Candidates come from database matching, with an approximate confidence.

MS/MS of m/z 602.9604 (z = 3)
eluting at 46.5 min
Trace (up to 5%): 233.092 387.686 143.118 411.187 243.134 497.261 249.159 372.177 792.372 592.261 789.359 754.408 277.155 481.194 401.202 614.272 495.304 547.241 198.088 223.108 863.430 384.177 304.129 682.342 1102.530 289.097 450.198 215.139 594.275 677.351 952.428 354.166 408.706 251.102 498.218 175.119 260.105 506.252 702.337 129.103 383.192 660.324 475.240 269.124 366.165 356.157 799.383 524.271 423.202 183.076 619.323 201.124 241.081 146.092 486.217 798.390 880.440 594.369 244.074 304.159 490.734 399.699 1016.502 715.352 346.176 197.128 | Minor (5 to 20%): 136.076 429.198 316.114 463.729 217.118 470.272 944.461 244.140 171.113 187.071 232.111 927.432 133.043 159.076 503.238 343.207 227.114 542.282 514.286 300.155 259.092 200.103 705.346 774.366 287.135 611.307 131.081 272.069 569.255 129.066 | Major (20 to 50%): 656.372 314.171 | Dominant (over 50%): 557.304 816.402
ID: LGEELYSAQC[Carbamidomethyl]VSRPPT
Match confidence: high
Runners-up: nothing close
Mods: carbamidomethylation on C10; Mass error: -1.3 ppm; Share of listed intensity explained: 81%; Cleavages seen: 13 of 15; Source protein: Bacterioferritin BfrA (bfr, P9WPQ9); Location: 144-159; Species: Mycobacterium tuberculosis; Precursor neutral mass: 1805.859 Da; Order not fixed by the main ion series: L1-G2, P15-T16
Peak assignments:
- y2, 217.118
- y3, 314.171
- y4, 470.272
- y5, 557.304
- y6, 656.372
- y7, 816.402
- y7++, 408.706
- y8, 944.461
- y10, 1102.530
- y13+++, 503.238
- b2, 171.113
- b3, 300.155
- b4, 429.198
- b5, 542.282
- b6, 705.346
- b7, 792.372
- y7-H2O, 798.390
- y7-NH3, 799.383
- y7-H2O++, 399.699
- y8-NH3, 927.432
- y8-H2O++, 463.729
- b4-H2O, 411.187
- b5-H2O, 524.271
- b7-H2O, 774.366
- a2, 143.118
- a4, 401.202
- a5, 514.286
- a6, 677.351
- int. SA-CO, 131.081
- int. SA, 159.076
- int. GE, 187.071
- int. AQ, 200.103
- int. EL-CO, 215.139
- int. YS-CO, 223.108
- int. C[Carbamidomethyl]V-CO, 232.111
- int. YS-H2O, 233.092
- int. EE-H2O, 241.081
- int. EL, 243.134
- int. SR, 244.140
- int. LY-CO, 249.159
- int. YS, 251.102
- int. EE, 259.092
- int. C[Carbamidomethyl]V, 260.105
- int. SAQ-H2O, 269.124
- int. LY, 277.155
- int. SAQ, 287.135
- int. QC[Carbamidomethyl], 289.097
- int. GEE, 316.114
- int. VSR, 343.207
- int. EEL-H2O, 354.166
- int. EEL, 372.177
- int. YSAQ, 450.198
- imm. C(cam), 133.043
- imm. Y, 136.076

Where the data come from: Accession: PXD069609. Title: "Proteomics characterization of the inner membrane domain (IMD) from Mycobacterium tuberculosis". The sample originates from Mycobacterium tuberculosis TBR27. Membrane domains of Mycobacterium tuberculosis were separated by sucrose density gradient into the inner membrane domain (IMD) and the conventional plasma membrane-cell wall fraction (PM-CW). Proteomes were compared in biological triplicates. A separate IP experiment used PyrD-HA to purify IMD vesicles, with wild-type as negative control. Recorded for this sample: material: inner membrane domain fraction; medium: Middlebrook 7H9 with OADC. Cleavage enzyme: trypsin. Which instrument? Q Exactive.